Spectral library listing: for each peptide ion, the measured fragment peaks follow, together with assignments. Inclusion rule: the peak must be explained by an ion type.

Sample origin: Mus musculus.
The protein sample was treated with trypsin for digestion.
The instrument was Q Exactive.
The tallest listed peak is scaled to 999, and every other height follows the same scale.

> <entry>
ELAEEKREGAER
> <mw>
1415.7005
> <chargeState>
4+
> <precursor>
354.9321
No.,MZ,Intensity,label
1,102.055,150,a1
2,129.066,80,internal GA
3,157.134,20,internal LA-CO
4,173.092,280,internal AE-CO
5,175.119,90,y1
6,185.129,20,internal LA
7,201.088,130,internal AE
8,215.139,40,a2
9,325.505,30,y8 3+
10,359.183,130,y6 2+
11,368.519,120,y9 3+
12,392.198,999,y10 3+
13,423.232,280,y7 2+
14,429.892,90,y11 3+
15,478.748,90,y8-H2O 2+
16,487.754,609,y8 2+
17,543.765,130,y9-NH3 2+
18,552.276,430,y9 2+
19,587.795,250,y10 2+
Certainty: firm

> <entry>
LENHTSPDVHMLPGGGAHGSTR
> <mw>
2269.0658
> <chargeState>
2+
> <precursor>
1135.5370
No.,MZ,Intensity,label
1,175.119,49,y1
2,420.219,122,y4
3,466.240,146,a4
4,494.235,98,b4
5,557.279,73,y5
6,577.274,49,b5-H2O
7,595.282,195,b5
8,664.302,146,b6-H2O
9,682.312,219,b6
10,685.334,24,y7
11,742.353,24,y8
12,876.387,49,b8-H2O
13,879.412,24,y10-NH3
14,888.928,73,y18 2+
15,894.393,195,b8
16,896.432,999,y10
17,993.463,146,b9
18,1005.960,49,y20-NH3 2+
19,1009.510,317,y11
20,1127.030,658,p-NH3 2+
21,1130.520,146,b10
22,1140.550,219,y12
23,1261.570,219,b11
24,1277.620,292,y13
25,1374.650,414,b12
26,1376.680,341,y14
27,1588.770,487,y16
28,1675.800,292,y17
29,1850.880,49,b18
Certainty: firm

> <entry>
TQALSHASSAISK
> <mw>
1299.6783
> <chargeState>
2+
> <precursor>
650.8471
No.,MZ,Intensity,label
1,110.072,999,immonium H
2,129.103,719,y1-H2O
3,130.086,190,y1-NH3
4,147.113,719,y1
5,157.133,170,internal AL-CO
6,185.129,110,internal AL
7,230.114,739,b2
8,234.145,659,y2
9,301.149,739,b3
10,536.293,350,y11 2+
11,592.333,130,y6
12,641.843,190,p-H2O 2+
13,663.364,170,y7
14,709.362,150,b7
15,800.422,470,y8
16,887.450,579,y9
17,936.453,160,b10-H2O
18,954.456,150,b10
19,1067.540,340,b11
20,1071.580,559,y11
Certainty: firm

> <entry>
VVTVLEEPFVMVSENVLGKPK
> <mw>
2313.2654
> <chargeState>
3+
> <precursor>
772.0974
No.,MZ,Intensity,label
1,171.149,999,a2
2,173.129,589,internal VT-CO
3,199.144,629,b2
4,201.123,529,internal VT
5,213.160,120,internal VL
6,215.139,60,internal LE-CO
7,243.133,210,internal LE
8,244.166,310,y2
9,282.182,430,b3-H2O
10,300.191,340,b3
11,314.207,60,internal TVL
12,316.150,120,internal VSE
13,344.197,150,internal PFV
14,372.176,60,internal LEE
15,381.250,220,b4-H2O
16,429.283,150,y4
17,443.250,110,internal TVLE
18,542.368,100,y5
19,828.949,110,y15-NH3 2+
20,837.448,190,y15 2+
21,884.518,60,y8
22,971.553,360,y9
23,1058.560,170,y19 2+
24,1070.630,310,y10
25,1095.600,60,b10-H2O
26,1201.660,509,y11
27,1300.710,170,y12
28,1447.800,110,y13
29,1544.840,420,y14
Certainty: firm

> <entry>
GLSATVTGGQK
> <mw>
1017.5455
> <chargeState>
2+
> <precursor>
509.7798
No.,MZ,Intensity,label
1,101.072,20,immonium Q
2,129.102,100,y1-H2O
3,130.086,20,y1-NH3
4,131.082,110,internal SA-CO
5,143.118,999,a2
6,147.113,80,y1
7,159.077,100,internal SA
8,171.113,390,b2
9,173.128,70,internal LS-CO
10,201.124,50,internal LS
11,240.134,170,b3-H2O
12,242.114,40,internal SAT-H2O
13,258.144,130,b3
14,260.125,50,internal SAT
15,311.172,90,b4-H2O
16,332.193,40,y3
17,336.687,40,y7-H2O 2+
18,344.156,30,internal TGGQ
19,372.209,30,y8-H2O 2+
20,389.214,130,y4
21,415.722,180,y9-H2O 2+
22,490.262,330,y5
23,500.776,70,p-H2O 2+
24,589.331,210,y6
25,690.378,370,y7
26,761.415,200,y8
27,830.440,80,y9-H2O
28,848.446,509,y9
Certainty: firm